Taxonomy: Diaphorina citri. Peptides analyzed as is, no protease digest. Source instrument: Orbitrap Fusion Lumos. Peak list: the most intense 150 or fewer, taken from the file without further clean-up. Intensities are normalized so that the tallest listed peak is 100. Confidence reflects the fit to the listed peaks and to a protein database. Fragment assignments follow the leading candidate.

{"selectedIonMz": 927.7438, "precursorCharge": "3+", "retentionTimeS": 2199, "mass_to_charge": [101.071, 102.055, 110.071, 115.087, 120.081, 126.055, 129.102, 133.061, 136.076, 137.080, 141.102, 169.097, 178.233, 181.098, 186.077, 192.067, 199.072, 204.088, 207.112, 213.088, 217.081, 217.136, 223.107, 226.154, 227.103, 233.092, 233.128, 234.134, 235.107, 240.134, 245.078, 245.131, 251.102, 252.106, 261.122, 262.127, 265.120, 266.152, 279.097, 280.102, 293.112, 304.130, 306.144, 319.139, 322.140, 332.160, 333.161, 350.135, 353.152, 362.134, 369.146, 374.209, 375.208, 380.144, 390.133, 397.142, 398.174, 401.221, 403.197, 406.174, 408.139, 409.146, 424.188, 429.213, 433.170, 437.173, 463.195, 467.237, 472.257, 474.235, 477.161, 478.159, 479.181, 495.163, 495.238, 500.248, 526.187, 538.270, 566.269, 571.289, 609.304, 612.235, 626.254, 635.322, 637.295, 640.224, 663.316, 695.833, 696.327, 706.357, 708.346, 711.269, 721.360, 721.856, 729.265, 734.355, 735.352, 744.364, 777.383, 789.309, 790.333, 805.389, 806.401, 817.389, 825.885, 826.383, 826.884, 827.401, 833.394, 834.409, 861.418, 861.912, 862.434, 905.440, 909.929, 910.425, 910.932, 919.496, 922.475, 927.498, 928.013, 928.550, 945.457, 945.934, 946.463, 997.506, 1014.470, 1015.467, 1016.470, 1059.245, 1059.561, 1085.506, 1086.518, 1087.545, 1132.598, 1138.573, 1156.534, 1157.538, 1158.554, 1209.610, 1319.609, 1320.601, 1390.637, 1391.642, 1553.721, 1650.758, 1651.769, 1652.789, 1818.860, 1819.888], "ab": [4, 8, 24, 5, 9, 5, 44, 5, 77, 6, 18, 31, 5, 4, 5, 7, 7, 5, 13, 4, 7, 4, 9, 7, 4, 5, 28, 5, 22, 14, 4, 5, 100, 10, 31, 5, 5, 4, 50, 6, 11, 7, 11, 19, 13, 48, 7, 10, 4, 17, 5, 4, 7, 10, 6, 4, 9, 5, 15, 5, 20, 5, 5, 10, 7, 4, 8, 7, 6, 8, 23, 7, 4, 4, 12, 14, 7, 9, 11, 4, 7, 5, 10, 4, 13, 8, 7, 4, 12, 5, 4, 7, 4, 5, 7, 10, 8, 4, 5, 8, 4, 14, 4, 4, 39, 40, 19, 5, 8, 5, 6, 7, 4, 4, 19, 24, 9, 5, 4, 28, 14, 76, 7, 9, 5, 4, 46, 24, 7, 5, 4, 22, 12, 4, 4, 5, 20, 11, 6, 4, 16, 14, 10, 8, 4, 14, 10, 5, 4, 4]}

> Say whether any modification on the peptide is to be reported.
No reportable modification.

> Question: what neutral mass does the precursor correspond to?
The expression (m/z − 1.00728) × 3 evaluates to 2780.210 Da.

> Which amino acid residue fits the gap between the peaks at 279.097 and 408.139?
The gap amounts to 129.042; the matching residue is glutamate (E) at residue mass 129.043.

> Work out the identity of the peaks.
251.102 a2, 136.076 Imm-Y, 279.097 b2, 332.160 int. YAP, 1014.470 y8, 826.383 y14²⁺+i, 825.885 y14²⁺, 261.122 int. PY, 169.097 int. AP, 233.128 int. PY-CO, 110.071 Imm-H, 910.425 y16²⁺+i, 1015.467 y8+i, 477.161 b4-H2O, 1085.506 y9, 235.107 int. YA, 1156.534 y10, 408.139 b3, 909.929 y16²⁺, 319.139 y2, 826.884 y14²⁺+2i, 141.102 int. AP-CO, 1319.609 y11, 403.197 int. AYAP, 1650.758 y14, 240.134 int. APA, 500.248 int. PAPYA, 207.112 int. YA-CO, 637.295 int. PYAYAA, 322.140 int. SYA, 1086.518 y9+i, 1157.538 y10+i, 306.144 int. AYA, 293.112 int. YE, 252.106 a2+i, 1651.769 y14+i, 429.213 int. PAPY, 1390.637 y12, 380.144 a3, 626.254 y5, 398.174 int. YAY, 910.932 y16²⁺+2i, 463.195 y4, 640.224 b5-H2O, 1391.642 y12+i, 789.309 y6, 102.055 Imm-E, 199.072 int. ES-H2O, 217.081 int. ES, 304.130 int. SYA-H2O, 663.316 int. PAPYAY, 333.161 int. YAP+i, 226.154 int. PK, 861.912 y15²⁺+i, 729.265 b6, 609.304 int. PKYYG, 945.457 y17²⁺, 711.269 b6-H2O, 1016.470 y8+2i, 280.102 b2+i, 137.080 Imm-Y+i, 861.418 y15²⁺, 390.133 b3-H2O, 406.174 y3, 265.120 int. YE-CO, 409.146 b3+i, 262.127 int. PY+i, 234.134 int. PY-CO+i, 695.833 y12²⁺, 266.152 int. PAP, 1818.860 y16, 495.163 b4, 1553.721 y13

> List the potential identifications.
DYESYAYAPAPYAYAAPKYYGSHY (0.99)

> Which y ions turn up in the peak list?
y2, y3, y4, y5, y6, y8, y9, y10, y11, y12, y13, y14, y15, y16 and y17.

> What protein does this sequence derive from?
RNA-binding protein 14-like (LOC103514029, A0A3Q0J847), residues 544 to 567.